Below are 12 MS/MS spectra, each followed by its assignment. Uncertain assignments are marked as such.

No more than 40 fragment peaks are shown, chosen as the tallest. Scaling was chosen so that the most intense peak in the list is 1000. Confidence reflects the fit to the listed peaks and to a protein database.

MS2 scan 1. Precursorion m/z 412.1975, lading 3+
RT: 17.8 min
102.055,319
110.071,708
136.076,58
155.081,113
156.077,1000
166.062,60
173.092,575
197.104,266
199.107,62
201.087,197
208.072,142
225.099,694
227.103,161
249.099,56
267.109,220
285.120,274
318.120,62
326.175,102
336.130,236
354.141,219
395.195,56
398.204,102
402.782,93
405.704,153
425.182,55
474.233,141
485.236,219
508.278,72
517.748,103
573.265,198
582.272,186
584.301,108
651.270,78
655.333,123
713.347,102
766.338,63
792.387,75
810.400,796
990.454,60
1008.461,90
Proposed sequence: AESHPEVSIEH, probability 90%
Formula: C52H79N15O20
Ions assigned: 156.077: y1; 810.400: y7; 110.071: Imm-H; 225.099: SH internal; 173.092: a2; 102.055: Imm-E; 285.120: y2; 197.104: SH-CO internal; 336.130: ESH-H2O internal; 267.109: y2-H2O; 354.141: ESH internal; 485.236: y4; 573.265: y10-H2O(2+); 201.087: b2; 582.272: y10(2+); 227.103: PE internal; 405.704: y7(2+); 474.233: y8(2+); 655.333: PEVSIE internal; 584.301: y5; 517.748: y9(2+); 398.204: y3; 713.347: y6; 651.270: b6; 792.387: y7-H2O; 199.107: PE-CO internal; 425.182: b4

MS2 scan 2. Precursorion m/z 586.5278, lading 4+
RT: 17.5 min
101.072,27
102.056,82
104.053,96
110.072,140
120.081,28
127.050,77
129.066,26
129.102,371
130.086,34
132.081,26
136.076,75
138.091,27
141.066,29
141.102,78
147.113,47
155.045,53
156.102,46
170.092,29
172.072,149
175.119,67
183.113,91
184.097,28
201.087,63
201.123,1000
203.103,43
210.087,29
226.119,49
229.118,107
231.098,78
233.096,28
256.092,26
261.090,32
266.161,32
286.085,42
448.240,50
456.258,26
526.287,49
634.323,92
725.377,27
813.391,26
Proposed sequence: DLGNMEENKKLEENNHKTEA, probability 60%
Ions assigned: 201.123: a2; 172.072: GN internal; 110.072: Imm-H; 229.118: b2; 104.053: Imm-M; 102.056: Imm-E; 231.098: TE internal; 201.087: y2-H2O; 448.240: y4; 203.103: TE-CO internal; 266.161: HK internal; 261.090: ME internal; 233.096: ME-CO internal; 813.391: y7

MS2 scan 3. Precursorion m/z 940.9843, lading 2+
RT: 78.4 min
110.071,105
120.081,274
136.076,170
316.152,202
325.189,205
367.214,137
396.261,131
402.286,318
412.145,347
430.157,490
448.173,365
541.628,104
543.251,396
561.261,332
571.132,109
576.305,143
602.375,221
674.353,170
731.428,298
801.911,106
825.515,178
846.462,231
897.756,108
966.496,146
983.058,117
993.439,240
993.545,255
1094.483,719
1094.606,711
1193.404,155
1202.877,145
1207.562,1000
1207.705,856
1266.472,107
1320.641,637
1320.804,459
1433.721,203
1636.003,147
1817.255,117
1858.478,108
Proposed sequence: SGTSDLLLTFDEAEVRK, probability 60%
Ions assigned: 430.157: b5-H2O; 543.251: b6-H2O; 448.173: b5; 561.261: b6; 402.286: y3; 120.081: Imm-F

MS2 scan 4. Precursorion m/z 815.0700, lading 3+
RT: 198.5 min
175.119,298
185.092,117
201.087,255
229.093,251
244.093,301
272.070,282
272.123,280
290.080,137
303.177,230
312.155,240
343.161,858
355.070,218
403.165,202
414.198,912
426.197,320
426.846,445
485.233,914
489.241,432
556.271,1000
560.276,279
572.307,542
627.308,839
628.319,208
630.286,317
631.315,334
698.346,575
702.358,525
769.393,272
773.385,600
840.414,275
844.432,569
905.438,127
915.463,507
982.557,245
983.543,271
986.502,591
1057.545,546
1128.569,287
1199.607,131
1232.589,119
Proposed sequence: (ac)-EPPDAFYGPQELAAAAAAAAATAAR, probability 45%; alternatively NDISEDKLSVVGEATGGPTRNGAR, probability 15%
Ions assigned (top candidate): 175.119: y1

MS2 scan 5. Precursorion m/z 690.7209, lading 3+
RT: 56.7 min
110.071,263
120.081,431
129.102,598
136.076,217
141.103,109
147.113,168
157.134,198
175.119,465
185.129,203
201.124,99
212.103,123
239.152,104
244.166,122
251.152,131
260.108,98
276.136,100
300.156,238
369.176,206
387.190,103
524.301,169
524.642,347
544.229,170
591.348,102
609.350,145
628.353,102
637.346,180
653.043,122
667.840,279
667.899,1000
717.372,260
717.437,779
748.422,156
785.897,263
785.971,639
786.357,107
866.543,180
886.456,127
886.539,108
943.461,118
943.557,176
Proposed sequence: LADSLHVGPSARPPPSLSLR, probability 60%
Ions assigned: 175.119: y1; 110.071: Imm-H; 300.156: b3; 369.176: b4-H2O; 185.129: b2; 157.134: a2; 387.190: b4

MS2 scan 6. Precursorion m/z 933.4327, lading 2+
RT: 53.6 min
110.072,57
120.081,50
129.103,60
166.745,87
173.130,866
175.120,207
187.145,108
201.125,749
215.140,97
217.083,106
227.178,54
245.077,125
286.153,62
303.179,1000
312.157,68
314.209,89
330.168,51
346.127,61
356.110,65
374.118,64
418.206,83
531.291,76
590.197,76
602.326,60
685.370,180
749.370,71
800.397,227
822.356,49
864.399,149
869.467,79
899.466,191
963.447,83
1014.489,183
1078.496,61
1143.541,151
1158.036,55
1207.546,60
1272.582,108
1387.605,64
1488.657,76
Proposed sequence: SLLTDEEDVDM(ox)ALDQR, probability 99%
Formula: C75H124N20O33S
Ions assigned: 303.179: y2; 173.130: a2; 201.125: b2; 800.397: y7-CH4SO; 175.120: y1; 899.466: y8-CH4SO; 1014.489: y9-CH4SO; 685.370: y6-CH4SO; 1143.541: y10-CH4SO; 864.399: y7; 245.077: DE internal; 1272.582: y11-CH4SO; 187.145: LT-CO internal; 217.083: TD internal; 215.140: LT internal; 314.209: b3; 963.447: y8; 418.206: y3; 531.291: y4; 1488.657: y13-CH4SO; 749.370: y6; 312.157: LTD-H2O internal; 1387.605: y12-CH4SO; 286.153: y2-NH3; 346.127: TDE internal; 1078.496: y9; 602.326: y5; 1207.546: y10; 227.178: LL internal; 330.168: LTD internal

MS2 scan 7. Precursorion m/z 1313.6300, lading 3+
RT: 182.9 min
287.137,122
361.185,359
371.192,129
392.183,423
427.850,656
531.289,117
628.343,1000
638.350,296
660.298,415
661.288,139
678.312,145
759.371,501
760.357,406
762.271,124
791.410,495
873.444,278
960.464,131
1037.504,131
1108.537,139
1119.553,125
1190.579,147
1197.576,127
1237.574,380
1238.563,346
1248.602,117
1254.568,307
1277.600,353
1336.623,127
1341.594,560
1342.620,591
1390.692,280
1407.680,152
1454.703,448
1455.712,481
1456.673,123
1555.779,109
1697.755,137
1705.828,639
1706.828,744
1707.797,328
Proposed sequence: TFNSIMKC(cam)DVDIRKDLYANTVLSGGTTM(ox)YPGIADR, probability 60%
Ions assigned: 628.343: y6; 791.410: y7; 1455.712: y14 iso1; 1454.703: y14; 392.183: DLY internal; 1237.574: y12-NH3; 361.185: y3; 1254.568: y12; 1190.579: y12-CH4SO; 960.464: b16-NH3(2+); 1197.576: y11; 287.137: ANT internal; 531.289: y5

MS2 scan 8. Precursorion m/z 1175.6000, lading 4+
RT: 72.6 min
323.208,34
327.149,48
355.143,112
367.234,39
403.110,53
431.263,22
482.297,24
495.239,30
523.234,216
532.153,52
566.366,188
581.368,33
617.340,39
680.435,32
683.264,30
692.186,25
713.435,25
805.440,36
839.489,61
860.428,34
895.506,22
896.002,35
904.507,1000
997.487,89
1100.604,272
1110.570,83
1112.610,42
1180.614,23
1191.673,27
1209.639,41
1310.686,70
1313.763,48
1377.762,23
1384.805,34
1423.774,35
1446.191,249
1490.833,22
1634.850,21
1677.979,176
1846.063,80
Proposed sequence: (carb)-YVDGVEVHNAKTKPREEQYNSTFRVVSVLTVLHQDWLNGK, probability 90%
Formula: C209H324N60O64
Ions assigned: 904.507: y16(2+); 997.487: y8; 1110.570: y9; 1310.686: y11; 1209.639: y10; 617.340: y5; 805.440: y14(2+); 1423.774: y12; 896.002: y16-NH3(2+); 860.428: y7; 431.263: y4; 895.506: y16-H2O(2+)

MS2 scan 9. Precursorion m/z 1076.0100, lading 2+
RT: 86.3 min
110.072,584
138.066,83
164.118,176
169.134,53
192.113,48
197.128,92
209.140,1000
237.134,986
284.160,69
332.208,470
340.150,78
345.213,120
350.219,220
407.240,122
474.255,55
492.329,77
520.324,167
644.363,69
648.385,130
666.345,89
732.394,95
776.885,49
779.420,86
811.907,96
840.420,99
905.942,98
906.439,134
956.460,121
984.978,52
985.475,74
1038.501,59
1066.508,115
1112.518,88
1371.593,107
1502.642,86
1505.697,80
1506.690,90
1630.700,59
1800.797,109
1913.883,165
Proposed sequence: HVIGLQM(ox)GSNRGASQAGMTGY, probability 60%; alternatively HVIGLQMGSNRGASQAGM(ox)TGY, probability 30%
Ions assigned (top candidate): 209.140: a2; 237.134: b2; 110.072: Imm-H; 332.208: b3-H2O; 350.219: b3; 520.324: b5; 906.439: b18(2+); 648.385: b6; 407.240: b4; 340.150: y3; 492.329: a5; 985.475: b20(2+); 776.885: b15(2+)

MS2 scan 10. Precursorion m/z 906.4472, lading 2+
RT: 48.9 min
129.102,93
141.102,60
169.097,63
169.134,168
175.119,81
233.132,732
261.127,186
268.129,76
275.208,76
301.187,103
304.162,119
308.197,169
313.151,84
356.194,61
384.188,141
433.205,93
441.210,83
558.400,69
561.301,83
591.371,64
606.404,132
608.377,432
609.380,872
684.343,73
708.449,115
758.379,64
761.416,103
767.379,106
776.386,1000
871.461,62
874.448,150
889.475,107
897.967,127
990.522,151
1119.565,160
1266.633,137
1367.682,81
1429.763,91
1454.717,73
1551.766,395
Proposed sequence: M(ox)LPSTFETQSLKEER, probability 99%
Formula: C77H126N20O28S
Ions assigned: 776.386: y13(2+); 233.132: a2; 1551.766: y13; 261.127: b2; 1119.565: y9; 990.522: y8; 874.448: precursor-CH4SO(2+); 1266.633: y10; 304.162: y2; 889.475: y7; 767.379: y13-H2O(2+); 761.416: y6; 433.205: y3; 561.301: y4; 175.119: y1; 1367.682: y11; 684.343: y11(2+); 1454.717: y12; 871.461: y7-H2O

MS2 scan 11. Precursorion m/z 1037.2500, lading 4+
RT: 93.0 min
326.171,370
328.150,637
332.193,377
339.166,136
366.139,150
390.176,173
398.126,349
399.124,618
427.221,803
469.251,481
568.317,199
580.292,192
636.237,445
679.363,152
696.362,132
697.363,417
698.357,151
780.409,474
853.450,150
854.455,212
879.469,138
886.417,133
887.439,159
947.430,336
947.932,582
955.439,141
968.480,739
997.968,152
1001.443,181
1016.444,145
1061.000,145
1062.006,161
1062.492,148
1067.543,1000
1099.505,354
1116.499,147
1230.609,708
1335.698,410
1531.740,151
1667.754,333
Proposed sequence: ISRTPEVTC(cam)VVVDVSQEDPEVQFN(deam)WYVDGVEVHNAK, probability 30%; alternatively ISRTPEVTC(cam)VVVDVSQ(deam)EDPEVQFNWYVDGVEVHNAK, probability 20%; alternatively ISRTPEVTC(cam)VVVDVSQEDPEVQ(deam)FNWYVDGVEVHNAK, probability 20%; alternatively ISRTPEVTC(cam)VVVDVSQEDPEVQFNWYVDGVEVHNAK at M+1, probability 15%
Ions assigned (top candidate): 1067.543: y10; 427.221: TPEV internal; 968.480: y9; 1230.609: y11; 328.150: TPE internal; 469.251: y4; 697.363: y6; 332.193: y3; 326.171: PEV internal; 568.317: y5; 853.450: y8

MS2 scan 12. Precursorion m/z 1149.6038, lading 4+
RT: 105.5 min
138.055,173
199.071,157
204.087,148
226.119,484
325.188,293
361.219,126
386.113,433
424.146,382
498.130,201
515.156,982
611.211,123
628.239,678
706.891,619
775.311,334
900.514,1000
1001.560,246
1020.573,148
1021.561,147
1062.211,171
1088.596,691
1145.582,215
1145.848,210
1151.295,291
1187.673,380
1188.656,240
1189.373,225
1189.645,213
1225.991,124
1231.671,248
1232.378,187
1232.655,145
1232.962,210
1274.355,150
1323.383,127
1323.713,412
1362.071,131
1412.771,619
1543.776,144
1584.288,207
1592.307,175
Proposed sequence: (pyro)-QNC(cam)ELFEQLGEYKFQNALLVRYTKKVPQVSTPTLVEVSR, probability 90%
Formula: C207H328N54O62S
Ions assigned: 900.514: y8; 515.156: b4; 1088.596: y10; 628.239: b5; 706.891: y13(2+); 1412.771: y13; 226.119: PQ internal; 386.113: b3; 1323.713: y34(3+) iso1; 1187.673: y11; 775.311: b6; 325.188: VPQ internal; 1001.560: y9; 1188.656: y31(3+); 498.130: b4-NH3; 1592.307: b26(2+); 1274.355: y33(3+); 1323.383: y34(3+); 361.219: y3; 611.211: b5-NH3

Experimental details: The sample under study is from Homo sapiens. Which fragmentation method? HCD.